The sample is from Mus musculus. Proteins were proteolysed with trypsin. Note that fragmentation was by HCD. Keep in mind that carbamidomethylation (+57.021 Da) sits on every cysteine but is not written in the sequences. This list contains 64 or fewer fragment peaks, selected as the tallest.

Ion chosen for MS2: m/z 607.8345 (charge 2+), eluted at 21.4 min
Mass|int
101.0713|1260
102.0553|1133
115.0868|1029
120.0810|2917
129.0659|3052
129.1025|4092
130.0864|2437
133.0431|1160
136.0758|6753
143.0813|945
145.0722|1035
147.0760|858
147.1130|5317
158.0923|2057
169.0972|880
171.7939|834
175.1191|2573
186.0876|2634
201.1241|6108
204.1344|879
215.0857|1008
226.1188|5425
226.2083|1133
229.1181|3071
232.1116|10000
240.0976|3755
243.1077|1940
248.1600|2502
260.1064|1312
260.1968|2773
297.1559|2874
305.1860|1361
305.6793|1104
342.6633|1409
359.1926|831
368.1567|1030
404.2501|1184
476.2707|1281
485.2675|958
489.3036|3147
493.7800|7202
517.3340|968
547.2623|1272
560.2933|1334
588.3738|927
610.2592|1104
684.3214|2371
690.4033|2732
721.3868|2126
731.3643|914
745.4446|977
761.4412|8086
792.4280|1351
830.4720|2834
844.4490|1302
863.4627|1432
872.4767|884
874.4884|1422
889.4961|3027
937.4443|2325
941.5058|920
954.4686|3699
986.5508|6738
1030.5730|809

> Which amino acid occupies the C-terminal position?
It is lysine (K).

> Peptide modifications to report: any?
Modifications to report: none.

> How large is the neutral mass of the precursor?
The expression (m/z − 1.00728) × 2 evaluates to 1213.654 Da.

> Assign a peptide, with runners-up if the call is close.
VEPQATISEIK (high, 99%)

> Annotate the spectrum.
101.07: Q immonium, 102.06: E immonium, 129.10: y1-H2O, 130.09: y1-NH3, 147.11: y1, 201.12: a2, 229.12: b2, 260.20: y2, 297.16: internal PQA, 476.27: y4, 485.27: y9-NH3(2+), 493.78: y9(2+), 690.40: y6, 721.39: b7-H2O, 761.44: y7, 872.48: y8-NH3, 889.50: y8, 986.55: y9

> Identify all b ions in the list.
b2.

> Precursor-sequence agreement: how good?
m/z calculated: 607.8350. Resulting error: -0.8 ppm.

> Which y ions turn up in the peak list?
y1, y2, y4, y6, y7, y8 and y9.